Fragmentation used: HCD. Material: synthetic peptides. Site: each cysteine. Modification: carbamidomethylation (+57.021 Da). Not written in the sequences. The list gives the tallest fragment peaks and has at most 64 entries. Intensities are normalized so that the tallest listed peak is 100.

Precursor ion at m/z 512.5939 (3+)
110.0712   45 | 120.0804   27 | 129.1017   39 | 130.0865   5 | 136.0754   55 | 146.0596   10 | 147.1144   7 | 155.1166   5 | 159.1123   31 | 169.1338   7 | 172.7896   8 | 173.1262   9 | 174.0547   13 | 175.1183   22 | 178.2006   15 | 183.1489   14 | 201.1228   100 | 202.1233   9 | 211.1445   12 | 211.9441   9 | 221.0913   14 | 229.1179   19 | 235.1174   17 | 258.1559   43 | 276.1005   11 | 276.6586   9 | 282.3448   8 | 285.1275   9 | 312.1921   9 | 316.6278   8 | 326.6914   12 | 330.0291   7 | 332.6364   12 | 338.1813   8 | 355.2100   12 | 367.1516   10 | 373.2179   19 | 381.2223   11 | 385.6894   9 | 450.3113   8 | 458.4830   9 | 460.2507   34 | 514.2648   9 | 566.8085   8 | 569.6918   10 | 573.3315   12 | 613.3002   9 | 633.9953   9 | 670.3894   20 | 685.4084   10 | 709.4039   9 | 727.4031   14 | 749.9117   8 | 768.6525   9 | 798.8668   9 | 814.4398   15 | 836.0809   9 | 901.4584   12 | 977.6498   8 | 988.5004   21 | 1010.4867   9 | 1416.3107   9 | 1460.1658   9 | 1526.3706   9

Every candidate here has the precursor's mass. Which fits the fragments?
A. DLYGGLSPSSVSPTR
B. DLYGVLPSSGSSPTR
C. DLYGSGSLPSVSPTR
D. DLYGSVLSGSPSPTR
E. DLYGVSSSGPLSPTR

E. Matched b and y ions stand at 4 for A, 5 for B, 4 for C, 5 for D and 10 for E.

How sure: 99%
Annotated peaks:
mz,ion
175.1183,y1
373.2179,y3
460.2507,y4
573.3315,y5
670.3894,y6
727.4031,y7
814.4398,y8
901.4584,y9
988.5004,y10
229.1179,b2
258.1559,y2-H2O
355.2100,y3-H2O
326.6914,y6-H2O^2+
709.4039,y7-H2O
201.1228,a2
183.1489,PL-CO internal
211.1445,PL internal
221.0913,YG internal
136.0754,immonium Y